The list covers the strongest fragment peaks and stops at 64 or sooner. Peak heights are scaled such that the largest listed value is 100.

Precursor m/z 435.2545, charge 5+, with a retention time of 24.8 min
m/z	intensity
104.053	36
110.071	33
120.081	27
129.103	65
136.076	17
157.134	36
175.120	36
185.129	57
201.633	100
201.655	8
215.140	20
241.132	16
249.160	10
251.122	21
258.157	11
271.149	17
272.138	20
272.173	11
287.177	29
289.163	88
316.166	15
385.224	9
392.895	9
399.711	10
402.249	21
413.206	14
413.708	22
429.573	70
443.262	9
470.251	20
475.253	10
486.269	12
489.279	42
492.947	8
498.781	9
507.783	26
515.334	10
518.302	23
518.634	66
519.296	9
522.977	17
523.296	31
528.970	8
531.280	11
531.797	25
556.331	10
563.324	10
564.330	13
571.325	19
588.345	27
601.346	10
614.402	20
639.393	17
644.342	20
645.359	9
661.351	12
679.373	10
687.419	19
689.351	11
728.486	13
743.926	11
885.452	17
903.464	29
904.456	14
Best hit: TRIDASKLELTEKVVSINR
Certainty: 0.99
Formula: C93H166N28O31 | Backbone bonds with an ion: 14 of 18 | Source protein: Small ribosomal subunit protein uS5 (rpsE, A0A1M6G9G6) | Stretches of unproven order: T1-R2, A5-S6, K7-L8, T11-E12
Peak assignments:
104.053	36	?
110.071	33	?
120.081	27	?
129.103	65	?
136.076	17	?
157.134	36	?
175.120	36	y(1)
185.129	57	?
201.633	100	?
201.655	8	?
215.140	20	?
241.132	16	b(2)-NH3
249.160	10	?
251.122	21	?
258.157	11	b(2)
271.149	17	?
272.138	20	y(2)-NH3
272.173	11	?
287.177	29	?
289.163	88	y(2)
316.166	15	?
385.224	9	y(3)-NH3
392.895	9	?
399.711	10	?
402.249	21	y(3)
413.206	14	?
413.708	22	?
429.573	70	?
443.262	9	b(8)++
470.251	20	?
475.253	10	?
486.269	12	b(4)
489.279	42	y(4)
492.947	8	?
498.781	9	b(9)-H2O++
507.783	26	b(9)++
515.334	10	?
518.302	23	?
518.634	66	?
519.296	9	?
522.977	17	?
523.296	31	y(9)++
528.970	8	b(14)+++
531.280	11	?
531.797	25	?
556.331	10	?
563.324	10	?
564.330	13	b(10)++
571.325	19	y(5)-NH3
588.345	27	y(5)
601.346	10	y(16)+++
614.402	20	?
639.393	17	?
644.342	20	b(6)
645.359	9	?
661.351	12	?
679.373	10	b(12)++
687.419	19	y(6)
689.351	11	?
728.486	13	?
743.926	11	?
885.452	17	?
903.464	29	?
904.456	14	?

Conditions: Sampled organism(s): Desulfofundulus sp. TPOSR. The sample: strain: TPOSR (DSM 110707); genome: GCF_011393055.1; material: cells; treatment: lactate (20 mM) as electron donor; time: mid-exponential phase. The protein sample was treated with trypsin for digestion. The fragmentation method was HCD, and the measurements were made on Orbitrap Exploris 480.